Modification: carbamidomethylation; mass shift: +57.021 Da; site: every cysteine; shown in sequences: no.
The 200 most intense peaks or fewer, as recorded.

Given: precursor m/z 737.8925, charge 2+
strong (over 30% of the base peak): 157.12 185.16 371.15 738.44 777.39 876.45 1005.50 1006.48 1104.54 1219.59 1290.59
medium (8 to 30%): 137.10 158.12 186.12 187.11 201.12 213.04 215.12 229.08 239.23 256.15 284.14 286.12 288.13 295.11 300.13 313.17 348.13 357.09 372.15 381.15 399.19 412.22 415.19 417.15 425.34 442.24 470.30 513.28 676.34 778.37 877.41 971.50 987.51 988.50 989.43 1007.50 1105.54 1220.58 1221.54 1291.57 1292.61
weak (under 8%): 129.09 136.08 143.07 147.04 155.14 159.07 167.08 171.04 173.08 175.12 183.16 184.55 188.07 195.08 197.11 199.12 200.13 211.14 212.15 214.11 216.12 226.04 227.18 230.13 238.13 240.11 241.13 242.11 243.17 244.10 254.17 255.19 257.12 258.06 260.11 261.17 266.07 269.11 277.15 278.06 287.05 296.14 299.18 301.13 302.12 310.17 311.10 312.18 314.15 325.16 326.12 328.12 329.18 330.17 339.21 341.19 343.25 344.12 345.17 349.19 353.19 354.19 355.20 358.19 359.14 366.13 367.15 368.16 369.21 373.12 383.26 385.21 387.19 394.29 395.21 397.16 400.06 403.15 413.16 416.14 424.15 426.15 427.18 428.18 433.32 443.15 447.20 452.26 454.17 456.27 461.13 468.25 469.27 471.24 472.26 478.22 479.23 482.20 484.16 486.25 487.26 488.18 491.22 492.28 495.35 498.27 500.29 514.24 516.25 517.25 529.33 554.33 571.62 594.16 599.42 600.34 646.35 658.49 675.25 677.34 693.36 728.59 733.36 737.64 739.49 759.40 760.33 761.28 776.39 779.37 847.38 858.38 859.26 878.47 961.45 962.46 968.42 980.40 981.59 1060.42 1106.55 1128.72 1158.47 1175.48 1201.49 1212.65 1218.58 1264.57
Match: ALADVEVTYTVQR[Label:13C(6)15N(4)] (confident)
PTMs: a heavy SILAC label on R13
Monoisotopic mass: 1473.7703 Da
Mass error: +0.1 ppm
Bonds covered: 10 of 12
From protein: Thimet oligopeptidase (THOP1, P52888)
Location: 67-79
Residues the ladder does not order: A1-L2, Q12-R13
Explained peaks:
m/z 1005.50: y8
m/z 185.16: y1 or b2
m/z 777.39: y6
m/z 157.12: a2
m/z 876.45: y7
m/z 1006.48: y8 M+1
m/z 1219.59: y10
m/z 1104.54: y9
m/z 1290.59: y11
m/z 371.15: b4
m/z 676.34: y5
m/z 877.41: y7 M+1
m/z 1220.58: y10 M+1
m/z 1291.57: y11 M+1
m/z 778.37: y6 M+1
m/z 1105.54: y9 M+1
m/z 513.28: y4
m/z 256.15: b3
m/z 412.22: y3
m/z 987.51: y8-H2O
m/z 313.17: y2
m/z 442.24: a5
m/z 372.15: b4 M+1
m/z 295.11: y2-H2O
m/z 470.30: b5
m/z 514.24: y4 M+1
m/z 677.34: y5 M+1
m/z 136.08: Imm-Y
m/z 395.21: y3-NH3
m/z 452.26: b5-H2O
m/z 759.40: y6-H2O
m/z 238.13: b3-H2O
m/z 353.19: b4-H2O
m/z 413.16: y3 M+1
m/z 471.24: b5 M+1

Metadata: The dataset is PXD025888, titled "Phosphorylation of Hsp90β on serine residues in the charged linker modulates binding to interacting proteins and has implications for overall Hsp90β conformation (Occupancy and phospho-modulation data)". Source organism: Homo sapiens. The data come from Orbitrap Fusion. The fragment scans are low resolution (about ±0.5 m/z).